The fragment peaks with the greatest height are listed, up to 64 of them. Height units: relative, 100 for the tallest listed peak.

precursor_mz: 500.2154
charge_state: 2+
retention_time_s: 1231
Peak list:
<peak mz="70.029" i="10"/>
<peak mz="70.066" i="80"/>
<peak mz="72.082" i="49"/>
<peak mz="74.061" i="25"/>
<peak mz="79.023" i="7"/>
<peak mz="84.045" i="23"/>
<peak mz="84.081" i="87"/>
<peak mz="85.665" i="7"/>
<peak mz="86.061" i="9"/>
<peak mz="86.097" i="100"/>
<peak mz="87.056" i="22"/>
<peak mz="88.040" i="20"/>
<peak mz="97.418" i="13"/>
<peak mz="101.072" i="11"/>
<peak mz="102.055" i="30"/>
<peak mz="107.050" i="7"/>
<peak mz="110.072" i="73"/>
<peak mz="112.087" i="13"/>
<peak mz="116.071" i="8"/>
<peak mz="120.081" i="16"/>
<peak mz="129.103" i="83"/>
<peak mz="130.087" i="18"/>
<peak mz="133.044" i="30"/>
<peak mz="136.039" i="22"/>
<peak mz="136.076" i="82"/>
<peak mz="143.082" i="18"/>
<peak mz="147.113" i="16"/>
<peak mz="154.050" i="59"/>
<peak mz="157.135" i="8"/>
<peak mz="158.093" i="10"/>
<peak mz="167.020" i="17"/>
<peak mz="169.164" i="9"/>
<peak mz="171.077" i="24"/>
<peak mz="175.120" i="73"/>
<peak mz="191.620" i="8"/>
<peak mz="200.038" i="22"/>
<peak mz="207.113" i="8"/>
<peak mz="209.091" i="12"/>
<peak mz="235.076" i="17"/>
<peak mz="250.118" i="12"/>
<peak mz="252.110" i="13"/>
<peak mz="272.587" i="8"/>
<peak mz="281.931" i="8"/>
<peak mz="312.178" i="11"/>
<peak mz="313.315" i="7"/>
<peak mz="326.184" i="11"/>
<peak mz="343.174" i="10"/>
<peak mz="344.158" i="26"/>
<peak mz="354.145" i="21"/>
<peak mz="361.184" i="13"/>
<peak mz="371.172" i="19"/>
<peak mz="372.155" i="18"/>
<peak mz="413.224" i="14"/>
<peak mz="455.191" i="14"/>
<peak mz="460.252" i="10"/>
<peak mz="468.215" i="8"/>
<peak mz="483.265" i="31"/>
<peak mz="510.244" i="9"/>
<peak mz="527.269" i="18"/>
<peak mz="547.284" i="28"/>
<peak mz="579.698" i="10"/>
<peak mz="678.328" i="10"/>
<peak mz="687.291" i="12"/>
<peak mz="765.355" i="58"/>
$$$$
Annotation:
175.120	y1 +R
361.184	y3 +GE
460.252	y4 +V
547.284	y5 +S
678.328	y6 +M
765.355	y7 +S
235.076	b2 +SM[+15.9949]
158.093	y1-NH3
343.174	y3-H2O
344.158	y3-NH3
171.077	b2-CH4SO
468.215	precursor-CH4SO 2+
72.082	Imm-V
84.045	Imm-E-H2O
102.055	Imm-E
112.087	Imm-R-NH3
Peptide: SM[+15.9949]SMSVGER
Estimated probability: 0.99
PTMs: oxidation on M2
Calculated mass: 998.4161 Da
Precursor error: +0.1 ppm
Backbone bonds with an ion: 6 of 8
Observed mass: 998.416 Da

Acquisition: The peptides come from proteins digested with trypsin. Instrument = Q Exactive; fragmentation = HCD.